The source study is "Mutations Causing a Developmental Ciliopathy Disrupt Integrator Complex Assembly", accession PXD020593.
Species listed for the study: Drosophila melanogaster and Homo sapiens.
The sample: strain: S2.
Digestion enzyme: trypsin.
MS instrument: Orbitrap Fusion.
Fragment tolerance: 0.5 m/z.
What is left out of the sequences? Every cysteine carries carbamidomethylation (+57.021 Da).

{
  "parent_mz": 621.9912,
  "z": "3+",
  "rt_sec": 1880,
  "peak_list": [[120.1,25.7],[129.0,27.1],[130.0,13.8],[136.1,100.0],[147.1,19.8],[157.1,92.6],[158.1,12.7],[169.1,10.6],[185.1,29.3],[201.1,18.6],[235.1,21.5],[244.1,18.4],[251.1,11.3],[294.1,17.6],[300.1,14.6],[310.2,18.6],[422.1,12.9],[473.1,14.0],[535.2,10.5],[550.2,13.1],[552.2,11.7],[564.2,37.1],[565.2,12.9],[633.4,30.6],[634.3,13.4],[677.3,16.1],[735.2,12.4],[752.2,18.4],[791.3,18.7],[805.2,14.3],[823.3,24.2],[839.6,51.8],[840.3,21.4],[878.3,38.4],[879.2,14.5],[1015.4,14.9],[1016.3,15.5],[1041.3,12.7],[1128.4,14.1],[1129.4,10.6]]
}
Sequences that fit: {"QNPVLAEAYSNLGNVFK": 0.99}
Calculated mass: 1862.9527 Da
Mass error: -0.5 ppm
Matched intensity: 48%
Backbone bonds with an ion: 9 of 16
Source protein: UDP-N-acetylglucosamine--peptide N-acetylglucosaminyltransferase 110 kDa subunit (sxc, Q7KJA9)
Position in protein: 113-129
Protein's organism: Drosophila melanogaster
Observed mass: 1862.952 Da
Stretches of unproven order: Q1-L5, A6-E7, G13-V15
Assigned peaks:
y(1)	147.1
y(2)	294.1
y(5)	564.2
y(6)	677.3
y(7)	791.3
y(8)	878.3
y(9)	1041.3
b(5)	552.2
b(7)	752.2
b(8)	823.3
y(1)-H2O	129.0
b(4)-NH3	422.1
b(5)-NH3	535.2
b(7)-NH3	735.2
imm(F)	120.1
imm(Y)	136.1
y(5) iso1	565.2
y(8) iso1	879.2